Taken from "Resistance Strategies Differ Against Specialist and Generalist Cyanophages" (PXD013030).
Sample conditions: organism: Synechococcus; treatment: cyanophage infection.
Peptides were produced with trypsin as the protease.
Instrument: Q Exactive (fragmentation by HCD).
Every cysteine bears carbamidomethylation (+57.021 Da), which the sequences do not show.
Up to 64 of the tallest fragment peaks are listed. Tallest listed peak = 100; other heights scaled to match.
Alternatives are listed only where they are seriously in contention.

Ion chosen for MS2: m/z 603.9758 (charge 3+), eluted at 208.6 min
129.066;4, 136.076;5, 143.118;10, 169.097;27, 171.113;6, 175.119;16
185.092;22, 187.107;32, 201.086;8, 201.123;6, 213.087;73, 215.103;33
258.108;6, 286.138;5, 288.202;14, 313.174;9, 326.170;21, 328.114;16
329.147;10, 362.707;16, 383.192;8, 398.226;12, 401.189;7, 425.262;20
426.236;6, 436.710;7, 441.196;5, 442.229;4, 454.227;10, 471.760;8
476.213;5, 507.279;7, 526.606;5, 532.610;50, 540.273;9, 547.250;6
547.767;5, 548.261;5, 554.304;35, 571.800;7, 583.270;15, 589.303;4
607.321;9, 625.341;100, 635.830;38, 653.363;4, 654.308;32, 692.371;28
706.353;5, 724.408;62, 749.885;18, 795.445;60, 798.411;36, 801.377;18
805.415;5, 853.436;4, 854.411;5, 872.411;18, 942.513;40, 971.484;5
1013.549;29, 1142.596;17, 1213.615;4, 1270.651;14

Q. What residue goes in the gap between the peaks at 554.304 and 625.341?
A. The gap is 71.037, which matches alanine (A), residue mass 71.037.

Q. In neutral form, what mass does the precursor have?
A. Neutral mass = 3 × (m/z − 1.00728) = 1808.906 Da.

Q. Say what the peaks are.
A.
y1+ 175.119
y2+ 288.202
y3+ 425.262
y4+ 554.304
y5+ 625.341
y5++ 313.174
y6+ 724.408
y6++ 362.707
y7+ 795.445
y7++ 398.226
y8+ 942.513
y8++ 471.760
y9+ 1013.549
y9++ 507.279
y10+ 1142.596
y10++ 571.800
y11++ 607.321
y12+ 1270.651
y12++ 635.830
y13++ 692.371
y14++ 749.885
y15++ 798.411
y15+++ 532.610
b2+ 215.103
a2+ 187.107
internal-GA 129.066
internal-LG-CO 143.118
internal-LG 171.113
internal-DP-CO 185.092
internal-AE 201.086
internal-DP 213.087
internal-GAE 258.108
internal-DLG 286.138
internal-PDL 326.170
internal-DPD 328.114
internal-GAEA 329.147
internal-PDLG 383.192
internal-DPDL 441.196
internal-PDLGA 454.227
internal-PDLGAE 583.270

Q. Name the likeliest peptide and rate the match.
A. VDPDLGAEAFAVAEHLR [secure, 99%]